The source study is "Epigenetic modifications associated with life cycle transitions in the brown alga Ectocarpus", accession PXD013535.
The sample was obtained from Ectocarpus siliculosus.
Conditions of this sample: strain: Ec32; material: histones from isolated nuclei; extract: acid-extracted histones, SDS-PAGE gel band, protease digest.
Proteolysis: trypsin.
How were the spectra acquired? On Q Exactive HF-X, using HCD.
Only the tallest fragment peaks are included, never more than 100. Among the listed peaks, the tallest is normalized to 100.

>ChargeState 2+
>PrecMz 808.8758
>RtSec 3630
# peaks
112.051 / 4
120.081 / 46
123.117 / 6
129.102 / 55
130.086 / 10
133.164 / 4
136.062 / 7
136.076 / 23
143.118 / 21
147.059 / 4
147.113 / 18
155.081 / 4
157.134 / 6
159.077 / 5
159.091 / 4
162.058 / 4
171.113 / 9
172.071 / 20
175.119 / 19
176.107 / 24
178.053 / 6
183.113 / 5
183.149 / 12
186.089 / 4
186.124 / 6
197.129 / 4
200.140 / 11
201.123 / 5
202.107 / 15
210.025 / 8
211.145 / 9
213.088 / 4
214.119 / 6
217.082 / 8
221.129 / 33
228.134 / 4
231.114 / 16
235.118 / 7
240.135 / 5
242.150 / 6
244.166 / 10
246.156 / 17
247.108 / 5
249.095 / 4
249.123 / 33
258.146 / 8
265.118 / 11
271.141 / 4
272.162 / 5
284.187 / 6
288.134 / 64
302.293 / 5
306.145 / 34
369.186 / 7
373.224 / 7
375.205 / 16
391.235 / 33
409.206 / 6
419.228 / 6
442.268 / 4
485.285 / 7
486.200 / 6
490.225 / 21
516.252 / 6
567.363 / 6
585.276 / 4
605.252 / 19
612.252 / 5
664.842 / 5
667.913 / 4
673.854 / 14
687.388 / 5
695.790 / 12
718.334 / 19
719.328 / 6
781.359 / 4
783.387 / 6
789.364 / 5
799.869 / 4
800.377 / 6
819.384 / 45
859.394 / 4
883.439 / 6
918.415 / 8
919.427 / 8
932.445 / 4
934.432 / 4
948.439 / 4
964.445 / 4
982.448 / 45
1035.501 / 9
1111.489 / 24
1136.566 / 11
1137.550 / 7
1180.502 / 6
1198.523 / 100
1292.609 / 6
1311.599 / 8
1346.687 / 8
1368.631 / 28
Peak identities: 175.119 [y_1 +R], 246.156 [y_2 +A], 490.225 [y_4 +DE], 605.252 [y_5 +D], 718.334 [y_6 +I], 819.384 [y_7 +T], 982.448 [y_8 +Y], 1111.489 [y_9 +E], 1198.523 [y_10 +S], 1311.599 [y_11 +I], 1368.631 [y_12 +G], 249.123 [b_2 +FT], 306.145 [b_3 +G], 419.228 [b_4 +I], 964.445 [y_8-18], 1180.502 [y_10-18], 231.114 [b_2-18], 288.134 [b_3-18], 221.129 [a_2], 391.235 [a_4], 799.869 [precursor-18(2+)], 143.118 [internal-GI-28], 159.077 [internal-TG], 171.113 [internal-GI], 183.113 [internal-IS-18], 201.123 [internal-IS], 217.082 [internal-SE], 240.135 [internal-GIS-18], 247.108 [internal-YT-18], 258.146 [internal-GIS], 265.118 [internal-YT], 272.162 [internal-TGI], 120.081 [immonium F], 136.076 [immonium Y], 800.377 [precursor-18(2+) isotope]
Potential peptides:
* FTGISEYTIDDEAR, probability 0.99
Modifications: none
Chemical formula: C70H105N17O27
Intensity explained: 59%
Bonds covered: 11 of 13
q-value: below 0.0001
Source protein: SOUL heme-binding protein-like (Esi_0098_0068, D7G9H5)
Protein's organism: Ectocarpus siliculosus
Measured neutral mass: 1615.737 Da
Residues the ladder does not order: F1-T2, D11-E12